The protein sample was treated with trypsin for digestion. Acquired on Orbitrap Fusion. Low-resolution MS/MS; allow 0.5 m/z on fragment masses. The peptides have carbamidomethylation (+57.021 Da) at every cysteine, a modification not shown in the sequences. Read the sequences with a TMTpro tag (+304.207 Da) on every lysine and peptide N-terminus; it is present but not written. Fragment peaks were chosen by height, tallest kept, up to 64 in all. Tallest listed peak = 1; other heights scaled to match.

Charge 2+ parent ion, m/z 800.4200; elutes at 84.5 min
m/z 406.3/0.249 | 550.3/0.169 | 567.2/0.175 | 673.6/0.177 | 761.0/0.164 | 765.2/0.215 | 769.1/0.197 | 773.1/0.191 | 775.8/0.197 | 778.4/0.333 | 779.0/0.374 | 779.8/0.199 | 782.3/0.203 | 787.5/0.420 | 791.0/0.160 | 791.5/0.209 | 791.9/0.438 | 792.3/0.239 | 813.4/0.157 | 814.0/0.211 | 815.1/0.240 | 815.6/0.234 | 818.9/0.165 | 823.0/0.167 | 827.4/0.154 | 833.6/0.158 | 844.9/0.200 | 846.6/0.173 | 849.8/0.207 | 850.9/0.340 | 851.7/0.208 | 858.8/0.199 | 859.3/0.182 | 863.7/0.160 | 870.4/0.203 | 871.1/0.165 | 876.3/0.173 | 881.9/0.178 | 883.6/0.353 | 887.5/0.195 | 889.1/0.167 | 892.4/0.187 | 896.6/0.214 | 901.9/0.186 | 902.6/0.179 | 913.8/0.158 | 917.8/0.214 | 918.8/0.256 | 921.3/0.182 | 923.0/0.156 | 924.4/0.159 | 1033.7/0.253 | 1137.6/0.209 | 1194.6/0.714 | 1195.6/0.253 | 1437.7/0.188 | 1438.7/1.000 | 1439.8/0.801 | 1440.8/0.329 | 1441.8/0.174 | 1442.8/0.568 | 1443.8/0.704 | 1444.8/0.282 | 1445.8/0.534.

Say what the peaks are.
b_1 (406.3), y_4-NH3 (550.3), y_4 (567.2), b_4 (673.6), b_5 (787.5), parent-H2O++ (791.9), y_6 (813.4), b_7 (1033.7), y_9 (1137.6), y_10 (1194.6), y_10 iso1 (1195.6)

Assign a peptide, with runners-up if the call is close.
1) TGPLNFVTCMR, firm